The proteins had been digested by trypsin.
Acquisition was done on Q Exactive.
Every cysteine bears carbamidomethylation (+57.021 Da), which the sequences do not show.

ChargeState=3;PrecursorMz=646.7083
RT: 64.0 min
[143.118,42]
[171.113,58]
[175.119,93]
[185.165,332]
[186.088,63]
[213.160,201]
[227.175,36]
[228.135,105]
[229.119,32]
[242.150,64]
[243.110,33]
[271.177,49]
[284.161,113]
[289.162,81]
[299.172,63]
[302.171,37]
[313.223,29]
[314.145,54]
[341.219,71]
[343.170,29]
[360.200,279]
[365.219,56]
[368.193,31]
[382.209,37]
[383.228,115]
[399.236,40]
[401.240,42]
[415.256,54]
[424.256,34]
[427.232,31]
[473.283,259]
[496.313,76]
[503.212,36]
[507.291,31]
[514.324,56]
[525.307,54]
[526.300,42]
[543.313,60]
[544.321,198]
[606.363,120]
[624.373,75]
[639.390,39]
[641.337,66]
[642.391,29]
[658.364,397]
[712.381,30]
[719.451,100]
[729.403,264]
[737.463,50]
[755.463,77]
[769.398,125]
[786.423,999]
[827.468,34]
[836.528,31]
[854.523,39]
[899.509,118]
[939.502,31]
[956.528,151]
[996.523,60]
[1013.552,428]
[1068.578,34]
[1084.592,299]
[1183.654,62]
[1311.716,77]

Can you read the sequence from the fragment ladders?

Precursor m/z = 646.7083, charge = 3+, neutral mass = 1937.103 Da.

y-ion series, C-terminus onward, starting at 19.018 (water plus a proton):
y1 175.119: +156.101 = R
y2 289.162: +114.043 = N
y3 360.200: +71.038 = A
y4 473.283: +113.083 = L/I
y5 544.321: +71.038 = A
y6 658.364: +114.043 = N
y7 729.403: +71.039 = A
y8 786.423: +57.020 = G
y9 899.509: +113.086 = L/I
y10 956.528: +57.019 = G
y11 1013.552: +57.024 = G
y12 1084.592: +71.040 = A
y13 1183.654: +99.062 = V
y? 1311.716: +128.062 = a gap that may be Q, or A + G (this step gives no order)
MH+ - last y ion: 626.39 = residues left unassigned

b series, reading in from the N-terminus, initial value a proton (1.007):
b2 213.160: +212.153 = a gap that may be L/I + V (this step gives no order)
b4 401.240: +188.080 = a gap that may be G + M, or S + T (this step gives no order)
b5 514.324: +113.084 = L/I
b? 755.463: +241.139 = a gap that may be L/I + Q (this step gives no order)

b 514.324 plus y 1311.716 differs from the neutral mass plus two protons by 113.08 = L/I

Partial sequence: [212.153][188.080]LL[128.062]VAGGLGANALANR. Leu and Ile weigh the same, so both are written L.

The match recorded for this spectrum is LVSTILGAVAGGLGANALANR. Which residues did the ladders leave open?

LV weighs 212.152, for the gap of 212.153.
ST weighs 188.080, for the gap of 188.080.
GA weighs 128.059, for the gap of 128.062.
Its calculated mass is 1937.106 Da, and the precursor gives 1937.103.

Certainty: 0.99
Matched peaks: 143.118 = int(LG-CO), 171.113 = int(LG), 175.119 = y1, 185.165 = a2, 186.088 = int(AN), 213.160 = b2, 227.175 = int(IL), 228.135 = int(GAV), 242.150 = int(LGA), 243.110 = int(GAN), 284.161 = int(STI-H2O), 289.162 = y2, 299.172 = int(NAL), 302.171 = int(STI), 314.145 = int(GANA), 341.219 = int(LGAV), 343.170 = y3-NH3, 360.200 = y3, 383.228 = b4-H2O, 401.240 = b4, 415.256 = int(STIL), 473.283 = y4, 496.313 = b5-H2O, 514.324 = b5, 544.321 = y5, 641.337 = y6-NH3, 658.364 = y6, 712.381 = y7-NH3, 729.403 = y7, 737.463 = b8-H2O, 755.463 = b8, 769.398 = y8-NH3, 786.423 = y8, 836.528 = b9-H2O, 899.509 = y9, 939.502 = y10-NH3, 956.528 = y10, 996.523 = y11-NH3, 1013.552 = y11, 1084.592 = y12, 1183.654 = y13, 1311.716 = y15